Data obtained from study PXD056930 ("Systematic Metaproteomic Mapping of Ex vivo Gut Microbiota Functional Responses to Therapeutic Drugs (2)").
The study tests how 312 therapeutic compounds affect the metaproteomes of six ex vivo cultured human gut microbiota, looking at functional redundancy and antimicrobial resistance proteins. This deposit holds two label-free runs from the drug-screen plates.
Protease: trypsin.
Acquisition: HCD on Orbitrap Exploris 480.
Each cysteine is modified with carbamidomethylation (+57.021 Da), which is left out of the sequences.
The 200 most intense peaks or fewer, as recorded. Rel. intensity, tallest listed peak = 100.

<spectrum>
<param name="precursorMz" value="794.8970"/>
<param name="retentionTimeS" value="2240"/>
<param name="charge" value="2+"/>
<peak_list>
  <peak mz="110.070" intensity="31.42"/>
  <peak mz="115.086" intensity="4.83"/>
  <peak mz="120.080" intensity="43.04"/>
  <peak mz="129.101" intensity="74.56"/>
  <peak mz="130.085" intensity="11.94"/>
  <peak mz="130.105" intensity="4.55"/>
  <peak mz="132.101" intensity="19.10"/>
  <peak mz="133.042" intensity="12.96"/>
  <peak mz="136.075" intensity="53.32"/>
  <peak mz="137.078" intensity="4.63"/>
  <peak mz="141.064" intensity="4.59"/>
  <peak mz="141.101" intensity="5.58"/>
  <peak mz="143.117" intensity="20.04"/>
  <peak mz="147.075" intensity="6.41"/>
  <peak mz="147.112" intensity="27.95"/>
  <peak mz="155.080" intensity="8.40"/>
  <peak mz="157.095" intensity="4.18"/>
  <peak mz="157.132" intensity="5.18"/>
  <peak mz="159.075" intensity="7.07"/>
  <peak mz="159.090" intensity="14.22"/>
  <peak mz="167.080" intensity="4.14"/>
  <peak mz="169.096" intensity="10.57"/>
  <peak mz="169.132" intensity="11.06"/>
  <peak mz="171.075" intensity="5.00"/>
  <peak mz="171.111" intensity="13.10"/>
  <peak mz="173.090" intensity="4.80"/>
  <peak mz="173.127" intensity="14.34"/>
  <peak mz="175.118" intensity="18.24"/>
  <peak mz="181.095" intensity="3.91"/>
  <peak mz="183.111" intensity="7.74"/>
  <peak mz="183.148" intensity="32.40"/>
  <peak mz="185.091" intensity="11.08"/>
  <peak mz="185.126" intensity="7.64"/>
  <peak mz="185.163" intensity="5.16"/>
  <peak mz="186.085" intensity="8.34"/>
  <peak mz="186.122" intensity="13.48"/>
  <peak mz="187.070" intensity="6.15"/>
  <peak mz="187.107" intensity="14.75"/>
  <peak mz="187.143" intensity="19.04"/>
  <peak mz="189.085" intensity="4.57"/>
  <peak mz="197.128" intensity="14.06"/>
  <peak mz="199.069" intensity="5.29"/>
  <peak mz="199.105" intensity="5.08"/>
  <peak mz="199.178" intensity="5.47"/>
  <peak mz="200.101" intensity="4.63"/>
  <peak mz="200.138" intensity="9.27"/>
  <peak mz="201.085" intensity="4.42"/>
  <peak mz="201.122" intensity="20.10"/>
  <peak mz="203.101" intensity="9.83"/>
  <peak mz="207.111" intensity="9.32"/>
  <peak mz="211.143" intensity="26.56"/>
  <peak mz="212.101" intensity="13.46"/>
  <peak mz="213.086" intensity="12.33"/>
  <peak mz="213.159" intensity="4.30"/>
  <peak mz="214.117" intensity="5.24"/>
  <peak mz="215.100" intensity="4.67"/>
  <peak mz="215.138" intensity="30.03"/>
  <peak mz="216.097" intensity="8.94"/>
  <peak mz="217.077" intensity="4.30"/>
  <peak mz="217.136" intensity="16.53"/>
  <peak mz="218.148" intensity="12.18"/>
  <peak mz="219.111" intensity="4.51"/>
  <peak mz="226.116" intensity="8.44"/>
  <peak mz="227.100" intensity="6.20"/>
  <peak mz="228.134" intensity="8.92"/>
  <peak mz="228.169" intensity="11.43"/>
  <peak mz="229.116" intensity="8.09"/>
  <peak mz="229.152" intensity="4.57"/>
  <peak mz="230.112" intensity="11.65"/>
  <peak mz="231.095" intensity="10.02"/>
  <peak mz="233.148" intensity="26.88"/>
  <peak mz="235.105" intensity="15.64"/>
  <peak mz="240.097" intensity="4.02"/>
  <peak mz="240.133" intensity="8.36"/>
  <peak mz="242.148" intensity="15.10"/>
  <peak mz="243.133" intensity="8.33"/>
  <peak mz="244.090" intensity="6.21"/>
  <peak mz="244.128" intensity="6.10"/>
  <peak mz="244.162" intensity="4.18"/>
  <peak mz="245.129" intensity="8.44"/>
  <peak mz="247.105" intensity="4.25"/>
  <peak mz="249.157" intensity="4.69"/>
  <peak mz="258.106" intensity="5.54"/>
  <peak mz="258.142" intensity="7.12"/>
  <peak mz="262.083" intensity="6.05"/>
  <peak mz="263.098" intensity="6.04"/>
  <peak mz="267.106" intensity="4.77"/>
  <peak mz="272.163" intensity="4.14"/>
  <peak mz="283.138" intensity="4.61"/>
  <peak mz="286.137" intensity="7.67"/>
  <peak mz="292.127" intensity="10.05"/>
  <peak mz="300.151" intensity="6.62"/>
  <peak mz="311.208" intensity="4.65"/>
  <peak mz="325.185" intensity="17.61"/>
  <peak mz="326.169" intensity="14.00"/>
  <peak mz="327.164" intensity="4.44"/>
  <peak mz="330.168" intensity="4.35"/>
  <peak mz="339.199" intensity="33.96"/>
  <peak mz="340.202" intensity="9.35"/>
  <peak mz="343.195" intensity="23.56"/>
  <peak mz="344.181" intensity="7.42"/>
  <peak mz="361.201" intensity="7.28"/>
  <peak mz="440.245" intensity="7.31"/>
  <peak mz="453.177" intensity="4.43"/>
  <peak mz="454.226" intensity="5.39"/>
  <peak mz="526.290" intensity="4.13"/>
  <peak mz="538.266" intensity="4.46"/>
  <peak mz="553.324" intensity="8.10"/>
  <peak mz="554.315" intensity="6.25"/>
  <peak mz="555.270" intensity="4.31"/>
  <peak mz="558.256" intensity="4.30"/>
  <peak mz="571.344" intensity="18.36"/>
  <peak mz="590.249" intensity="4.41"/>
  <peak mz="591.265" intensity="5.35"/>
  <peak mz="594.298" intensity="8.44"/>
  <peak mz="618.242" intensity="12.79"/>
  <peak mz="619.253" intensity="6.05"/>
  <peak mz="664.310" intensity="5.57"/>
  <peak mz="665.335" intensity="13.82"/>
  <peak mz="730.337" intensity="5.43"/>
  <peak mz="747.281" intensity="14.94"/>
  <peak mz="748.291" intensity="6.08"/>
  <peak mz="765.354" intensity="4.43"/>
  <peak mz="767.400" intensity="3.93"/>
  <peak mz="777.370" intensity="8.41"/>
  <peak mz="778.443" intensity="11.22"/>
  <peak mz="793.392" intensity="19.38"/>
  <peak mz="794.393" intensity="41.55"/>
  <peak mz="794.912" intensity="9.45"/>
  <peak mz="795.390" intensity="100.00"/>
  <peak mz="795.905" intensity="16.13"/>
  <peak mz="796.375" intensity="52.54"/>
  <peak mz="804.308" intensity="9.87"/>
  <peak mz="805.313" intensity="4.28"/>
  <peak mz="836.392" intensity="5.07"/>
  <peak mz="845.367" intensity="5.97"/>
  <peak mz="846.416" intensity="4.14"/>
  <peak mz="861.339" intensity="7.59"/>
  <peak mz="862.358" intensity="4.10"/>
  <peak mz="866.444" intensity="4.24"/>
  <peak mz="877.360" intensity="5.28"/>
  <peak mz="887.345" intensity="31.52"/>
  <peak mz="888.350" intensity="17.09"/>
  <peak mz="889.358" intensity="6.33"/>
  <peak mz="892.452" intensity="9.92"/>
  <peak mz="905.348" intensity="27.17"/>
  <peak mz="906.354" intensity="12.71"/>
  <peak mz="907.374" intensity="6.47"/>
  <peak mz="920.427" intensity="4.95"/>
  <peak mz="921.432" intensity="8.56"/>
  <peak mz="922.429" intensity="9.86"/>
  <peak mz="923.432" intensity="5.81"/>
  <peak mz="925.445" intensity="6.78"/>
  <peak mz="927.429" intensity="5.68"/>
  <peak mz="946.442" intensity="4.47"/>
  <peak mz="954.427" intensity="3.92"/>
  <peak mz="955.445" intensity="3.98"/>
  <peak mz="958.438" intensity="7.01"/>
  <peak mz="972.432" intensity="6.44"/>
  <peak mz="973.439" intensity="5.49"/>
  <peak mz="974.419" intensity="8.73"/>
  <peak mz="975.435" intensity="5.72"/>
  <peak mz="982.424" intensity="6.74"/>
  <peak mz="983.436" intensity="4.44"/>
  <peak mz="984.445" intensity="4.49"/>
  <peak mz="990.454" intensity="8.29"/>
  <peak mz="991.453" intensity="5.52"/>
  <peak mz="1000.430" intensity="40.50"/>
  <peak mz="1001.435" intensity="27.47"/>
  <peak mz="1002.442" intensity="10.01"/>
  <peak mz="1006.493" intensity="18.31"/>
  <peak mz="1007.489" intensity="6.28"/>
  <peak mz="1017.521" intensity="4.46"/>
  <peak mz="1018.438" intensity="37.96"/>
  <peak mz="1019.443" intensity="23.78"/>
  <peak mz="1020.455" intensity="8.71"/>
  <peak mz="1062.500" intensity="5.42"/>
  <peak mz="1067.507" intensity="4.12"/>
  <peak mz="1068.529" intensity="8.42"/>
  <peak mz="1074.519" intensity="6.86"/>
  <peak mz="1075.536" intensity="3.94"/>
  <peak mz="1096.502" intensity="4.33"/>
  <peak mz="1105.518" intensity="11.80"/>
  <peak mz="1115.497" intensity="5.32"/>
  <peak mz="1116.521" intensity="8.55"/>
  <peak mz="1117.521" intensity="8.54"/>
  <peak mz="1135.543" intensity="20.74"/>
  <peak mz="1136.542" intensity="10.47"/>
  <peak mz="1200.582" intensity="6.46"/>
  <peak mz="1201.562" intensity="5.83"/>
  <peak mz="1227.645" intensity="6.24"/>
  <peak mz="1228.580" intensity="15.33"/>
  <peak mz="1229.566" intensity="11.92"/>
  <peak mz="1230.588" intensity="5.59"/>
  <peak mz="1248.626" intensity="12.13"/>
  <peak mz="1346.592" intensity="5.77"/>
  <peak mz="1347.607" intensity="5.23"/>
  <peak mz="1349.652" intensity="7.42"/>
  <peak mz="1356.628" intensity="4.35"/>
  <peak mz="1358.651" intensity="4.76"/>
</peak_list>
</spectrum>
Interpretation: TESYHEGTIPLQTL, almost certain, 99%
PTMs: none
Formula: C70H109N17O25
Calculated monoisotopic mass: 1587.7781 Da
Precursor error: +0.9 ppm
Share of listed intensity explained: 29%
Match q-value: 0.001
Order not shown by the fragments: T1-E2, S3-H5
Labelled peaks: 110.070 [imm H] | 132.101 [y(1)] | 136.075 [imm Y] | 137.078 [imm Y 13C] | 203.101 [a(2)] | 213.086 [b(2)-H2O] | 215.138 [y(2)-H2O] | 231.095 [b(2)] | 233.148 [y(2)] | 339.199 [int PLQ] | 340.202 [int PLQ 13C] | 343.195 [y(3)-H2O] | 344.181 [y(3)-NH3] | 361.201 [y(3)] | 440.245 [int PLQT] | 453.177 [b(8)++] | 553.324 [y(5)-H2O] | 554.315 [y(5)-NH3] | 558.256 [b(10)++] | 571.344 [y(5)] | 590.249 [a(5)] | 618.242 [b(5)] | 747.281 [b(6)] | 804.308 [b(7)] | 805.313 [b(7) 13C] | 877.360 [a(8)] | 887.345 [b(8)-H2O] | 888.350 [b(8)-H2O 13C] | 889.358 [b(8)-H2O 13C2] | 905.348 [b(8)] | 906.354 [b(8) 13C] | 1000.430 [b(9)-H2O] | 1001.435 [b(9)-H2O 13C] | 1002.442 [b(9)-H2O 13C2] | 1018.438 [b(9)] | 1019.443 [b(9) 13C] | 1020.455 [b(9) 13C2] | 1115.497 [b(10)] | 1200.582 [a(11)] | 1228.580 [b(11)] | 1356.628 [b(12)]